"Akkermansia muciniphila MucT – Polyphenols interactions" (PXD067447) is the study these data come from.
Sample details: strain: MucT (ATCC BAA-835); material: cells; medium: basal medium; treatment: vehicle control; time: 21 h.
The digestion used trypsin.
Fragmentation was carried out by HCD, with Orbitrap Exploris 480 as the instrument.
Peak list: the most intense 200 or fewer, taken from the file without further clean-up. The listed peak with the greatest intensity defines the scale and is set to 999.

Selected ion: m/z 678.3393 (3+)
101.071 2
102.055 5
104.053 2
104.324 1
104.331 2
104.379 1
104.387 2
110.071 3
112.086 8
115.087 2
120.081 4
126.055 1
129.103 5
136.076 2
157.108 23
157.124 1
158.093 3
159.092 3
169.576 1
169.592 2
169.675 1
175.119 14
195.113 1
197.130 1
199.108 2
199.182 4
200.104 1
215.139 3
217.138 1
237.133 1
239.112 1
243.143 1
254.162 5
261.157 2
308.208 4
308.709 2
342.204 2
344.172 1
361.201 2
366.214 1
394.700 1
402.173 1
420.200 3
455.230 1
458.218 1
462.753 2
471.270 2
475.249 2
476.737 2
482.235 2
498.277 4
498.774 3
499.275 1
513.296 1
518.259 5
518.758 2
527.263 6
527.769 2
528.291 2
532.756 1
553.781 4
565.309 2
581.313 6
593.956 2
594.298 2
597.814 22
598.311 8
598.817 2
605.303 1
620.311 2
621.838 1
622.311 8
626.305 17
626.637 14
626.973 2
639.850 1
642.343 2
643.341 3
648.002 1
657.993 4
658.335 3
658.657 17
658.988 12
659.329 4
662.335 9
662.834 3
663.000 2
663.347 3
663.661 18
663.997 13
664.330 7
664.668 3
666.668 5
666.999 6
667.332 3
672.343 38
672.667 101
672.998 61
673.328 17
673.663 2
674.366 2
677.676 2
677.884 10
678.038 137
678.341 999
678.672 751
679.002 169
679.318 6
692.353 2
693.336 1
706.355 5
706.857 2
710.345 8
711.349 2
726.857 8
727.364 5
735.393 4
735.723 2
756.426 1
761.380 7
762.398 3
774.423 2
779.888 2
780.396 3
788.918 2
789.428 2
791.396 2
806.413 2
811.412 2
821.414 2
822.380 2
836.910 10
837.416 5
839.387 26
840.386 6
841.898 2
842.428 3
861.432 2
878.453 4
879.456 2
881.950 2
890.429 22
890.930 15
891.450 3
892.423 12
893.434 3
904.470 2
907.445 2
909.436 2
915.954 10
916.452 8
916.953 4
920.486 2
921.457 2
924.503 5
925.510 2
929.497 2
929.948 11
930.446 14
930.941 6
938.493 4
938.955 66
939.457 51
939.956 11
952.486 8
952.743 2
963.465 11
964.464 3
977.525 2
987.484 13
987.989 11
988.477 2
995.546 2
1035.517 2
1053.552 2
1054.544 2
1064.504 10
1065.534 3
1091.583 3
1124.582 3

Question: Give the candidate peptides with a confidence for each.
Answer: RPPTEEELTAMRFNWR (99%)

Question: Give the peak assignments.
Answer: immonium E (102.06) | immonium M (104.05) | immonium R-NH3 (112.09) | immonium F (120.08) | y1-H2O (157.11) | y1-NH3 (158.09) | immonium W (159.09) | y1 (175.12) | PP internal (195.11) | LT-H2O internal (197.13) | PT internal (199.11) | LT internal (215.14) | b2-NH3 (237.13) | b2 (254.16) | y2-NH3 (344.17) | y2 (361.20) | b7++ (420.20) | y6++ (455.23) | y3-NH3 (458.22) | y3 (475.25) | b8++ (476.74) | y7-NH3++ (482.24) | b9-H2O++ (518.26) | b9-H2O++ iso1 (518.76) | b9++ (527.26) | b9++ iso1 (527.77) | y8-NH3++ (532.76) | b10-H2O++ (553.78) | b5 (581.31) | y14+++ (593.96) | y9++ (597.81) | y9++ iso1 (598.31) | y9++ iso2 (598.82) | y4 (622.31) | y15+++ (626.31) | y15+++ iso1 (626.64) | y15+++ iso2 (626.97) | y10++ (662.34) | y10++ iso1 (662.83) | p-H2O+++ (672.34) | p-NH3+++ (672.67) | p-NH3+++ iso1 (673.00) | p-NH3+++ iso2 (673.33) | p-NH3+++ iso3 (673.66) | p+++ (678.34) | p+++ iso1 (678.67) | p+++ iso2 (679.00) | b12++ (706.36) | b12++ iso1 (706.86) | b6 (710.35) | b6 iso1 (711.35) | y11++ (726.86) | y11++ iso1 (727.36) | y5-NH3 (761.38) | b13++ (779.89) | b13++ iso1 (780.40) | b14++ (836.91) | b14++ iso1 (837.42) | b7 (839.39) | b7 iso1 (840.39) | y13++ (841.90) | y14++ (890.43) | y14++ iso1 (890.93) | y6-NH3 (892.42) | y6-NH3 iso1 (893.43) | b15++ (929.95) | y15-NH3++ (930.45) | y15-NH3++ iso1 (930.94) | y15++ (938.96) | y15++ iso1 (939.46) | y15++ iso2 (939.96) | b8 (952.49) | y7-NH3 (963.47) | y7-NH3 iso1 (964.46) | b9-H2O (1035.52) | y8-NH3 (1064.50)